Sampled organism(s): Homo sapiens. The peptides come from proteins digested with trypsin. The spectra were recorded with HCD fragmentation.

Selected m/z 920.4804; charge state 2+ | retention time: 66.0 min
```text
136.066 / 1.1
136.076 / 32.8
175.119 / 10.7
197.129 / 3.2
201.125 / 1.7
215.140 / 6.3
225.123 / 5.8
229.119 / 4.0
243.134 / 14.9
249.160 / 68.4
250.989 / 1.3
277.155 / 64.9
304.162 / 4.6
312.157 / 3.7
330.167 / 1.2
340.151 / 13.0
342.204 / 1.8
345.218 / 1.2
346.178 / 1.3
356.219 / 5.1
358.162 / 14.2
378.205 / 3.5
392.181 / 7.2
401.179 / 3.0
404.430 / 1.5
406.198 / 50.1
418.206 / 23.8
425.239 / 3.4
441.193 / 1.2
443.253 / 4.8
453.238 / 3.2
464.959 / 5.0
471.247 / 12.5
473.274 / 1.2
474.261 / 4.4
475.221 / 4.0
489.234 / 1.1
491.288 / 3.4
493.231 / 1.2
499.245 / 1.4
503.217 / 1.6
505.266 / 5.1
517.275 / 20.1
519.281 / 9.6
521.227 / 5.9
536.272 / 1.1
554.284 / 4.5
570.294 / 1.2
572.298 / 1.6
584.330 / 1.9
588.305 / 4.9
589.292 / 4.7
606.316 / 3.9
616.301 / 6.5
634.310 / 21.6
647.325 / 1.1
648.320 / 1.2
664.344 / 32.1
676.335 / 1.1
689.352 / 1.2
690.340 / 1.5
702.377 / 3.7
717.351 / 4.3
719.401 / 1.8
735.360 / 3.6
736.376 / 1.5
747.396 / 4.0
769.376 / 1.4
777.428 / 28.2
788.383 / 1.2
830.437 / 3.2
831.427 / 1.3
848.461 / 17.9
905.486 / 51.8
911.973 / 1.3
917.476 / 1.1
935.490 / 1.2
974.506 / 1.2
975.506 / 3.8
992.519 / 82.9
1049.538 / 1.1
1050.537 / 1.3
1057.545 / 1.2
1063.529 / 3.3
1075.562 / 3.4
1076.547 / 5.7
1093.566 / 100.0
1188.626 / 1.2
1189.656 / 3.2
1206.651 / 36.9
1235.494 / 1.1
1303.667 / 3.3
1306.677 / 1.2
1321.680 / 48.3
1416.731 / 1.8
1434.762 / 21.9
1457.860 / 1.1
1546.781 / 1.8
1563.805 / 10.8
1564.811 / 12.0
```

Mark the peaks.
| m/z | ion |
|---|---|
| 1093.566 | y10 |
| 992.519 | y9 |
| 249.160 | a2 |
| 277.155 | b2 |
| 905.486 | y8 |
| 406.198 | b3 |
| 1321.680 | y12 |
| 1206.651 | y11 |
| 136.076 | imm. Y |
| 664.344 | y5 |
| 777.428 | y6 |
| 418.206 | y3 |
| 1434.762 | y13 |
| 634.310 | b5 |
| 517.275 | y4 |
| 848.461 | y7 |
| 243.134 | internal LE |
| 358.162 | internal ELD |
| 340.151 | internal ELD-H2O |
| 471.247 | internal LELD |
| 1564.811 | y14 isotope |
| 1563.805 | y14 |
| 175.119 | y1 |
| 519.281 | b4 |
| 616.301 | b5-H2O |
| 215.140 | internal LT |
| 225.123 | internal LE-H2O |
| 1076.547 | y10-NH3 |
| 356.219 | internal LEL |
| 443.253 | internal LDLT |
| 304.162 | y2 |
| 747.396 | b6 |
| 229.119 | internal LD |
| 606.316 | a5 |
| 312.157 | internal DLT-H2O |
| 378.205 | a3 |
| 1075.562 | y10-H2O |
| 491.288 | a4 |
| 1063.529 | b10 |
| 1303.667 | y12-H2O |
| 197.129 | internal LT-H2O |
| 830.437 | b7-H2O |
| 401.179 | y3-NH3 |
| 1546.781 | y14-NH3 |
| 719.401 | a6 |
| 342.204 | internal LDL |
| 201.125 | internal LD-CO |
| 911.973 | precursor-NH3++ |
| 974.506 | y9-H2O |
| 330.167 | internal DLT |

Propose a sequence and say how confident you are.
YLELDLTSGALFVNER, very high

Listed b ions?
b2, b3, b4, b5, b6 and b10.